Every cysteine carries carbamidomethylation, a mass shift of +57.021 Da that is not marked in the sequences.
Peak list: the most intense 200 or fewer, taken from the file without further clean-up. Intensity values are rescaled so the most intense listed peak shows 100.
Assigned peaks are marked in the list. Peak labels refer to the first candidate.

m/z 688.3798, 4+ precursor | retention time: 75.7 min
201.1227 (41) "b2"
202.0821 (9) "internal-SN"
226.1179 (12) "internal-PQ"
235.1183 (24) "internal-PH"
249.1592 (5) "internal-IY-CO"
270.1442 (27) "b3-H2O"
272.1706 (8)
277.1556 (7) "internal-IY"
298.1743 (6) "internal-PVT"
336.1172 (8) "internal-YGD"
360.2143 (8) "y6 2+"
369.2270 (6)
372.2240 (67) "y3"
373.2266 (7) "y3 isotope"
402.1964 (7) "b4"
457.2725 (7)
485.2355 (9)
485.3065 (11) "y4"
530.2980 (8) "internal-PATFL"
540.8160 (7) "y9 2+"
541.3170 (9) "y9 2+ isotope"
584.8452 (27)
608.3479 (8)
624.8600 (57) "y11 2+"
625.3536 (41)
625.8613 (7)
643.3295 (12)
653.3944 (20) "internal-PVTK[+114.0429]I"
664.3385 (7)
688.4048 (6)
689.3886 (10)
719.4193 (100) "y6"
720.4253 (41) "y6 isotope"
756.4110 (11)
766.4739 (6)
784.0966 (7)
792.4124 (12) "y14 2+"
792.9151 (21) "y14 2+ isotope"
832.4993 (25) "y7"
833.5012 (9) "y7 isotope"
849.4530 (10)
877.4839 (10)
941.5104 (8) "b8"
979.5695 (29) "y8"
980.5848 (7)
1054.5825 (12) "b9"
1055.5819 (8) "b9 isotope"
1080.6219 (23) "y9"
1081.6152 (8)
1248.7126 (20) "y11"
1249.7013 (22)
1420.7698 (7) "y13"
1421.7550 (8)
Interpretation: ISSNPVTK[+114.0429]IIYGDPATFLPHLPQK (99%)
Theoretical neutral mass: 2749.4803 Da
Precursor error: +3.6 ppm
Matched intensity: 73%
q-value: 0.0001
Observed mass: 2749.490 Da

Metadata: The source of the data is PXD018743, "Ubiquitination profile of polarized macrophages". Taxon: Mus musculus. Experimental condition: material: macrophages; treatment: vehicle (PBS); extract: K-ε-GG ubiquitin remnant peptide enrichment. Proteins were cut into peptides with trypsin. For these measurements the instrument was Q Exactive and fragmentation was done by HCD.